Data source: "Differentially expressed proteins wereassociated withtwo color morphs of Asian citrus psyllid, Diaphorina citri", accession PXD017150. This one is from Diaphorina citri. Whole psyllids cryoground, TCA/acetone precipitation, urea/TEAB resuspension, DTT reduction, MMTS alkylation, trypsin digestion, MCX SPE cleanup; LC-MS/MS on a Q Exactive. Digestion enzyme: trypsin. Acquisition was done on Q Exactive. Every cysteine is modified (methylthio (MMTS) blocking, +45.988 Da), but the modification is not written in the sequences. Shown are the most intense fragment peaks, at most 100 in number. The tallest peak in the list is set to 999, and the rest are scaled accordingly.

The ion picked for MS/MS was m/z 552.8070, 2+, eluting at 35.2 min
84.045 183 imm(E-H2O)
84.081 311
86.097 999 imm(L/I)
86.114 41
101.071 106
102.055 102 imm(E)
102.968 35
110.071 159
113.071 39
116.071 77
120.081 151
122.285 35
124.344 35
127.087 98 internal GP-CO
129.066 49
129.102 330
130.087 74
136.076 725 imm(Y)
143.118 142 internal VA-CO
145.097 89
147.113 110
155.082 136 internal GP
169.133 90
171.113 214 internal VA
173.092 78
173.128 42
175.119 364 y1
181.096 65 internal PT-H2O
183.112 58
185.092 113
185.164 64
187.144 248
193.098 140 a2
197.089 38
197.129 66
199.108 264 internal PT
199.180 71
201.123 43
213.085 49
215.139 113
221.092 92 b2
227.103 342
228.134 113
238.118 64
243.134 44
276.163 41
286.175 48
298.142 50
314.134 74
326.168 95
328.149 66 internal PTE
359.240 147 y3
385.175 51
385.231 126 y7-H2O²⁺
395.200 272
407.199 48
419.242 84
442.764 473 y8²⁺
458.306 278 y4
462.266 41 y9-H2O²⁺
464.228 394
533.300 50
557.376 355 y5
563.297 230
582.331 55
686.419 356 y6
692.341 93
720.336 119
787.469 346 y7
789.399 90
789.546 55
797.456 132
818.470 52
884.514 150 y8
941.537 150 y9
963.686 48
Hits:
* YGPTEVVAIR | confident
PTMs: none
Mass error: +1.8 ppm
Backbone bonds with an ion: 8 of 9
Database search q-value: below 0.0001
Protein: Uncharacterized protein LOC103518490 (LOC103518490, A0A3Q0JG74)
Position in protein: 496-505
Residues the ladder does not order: A8-I9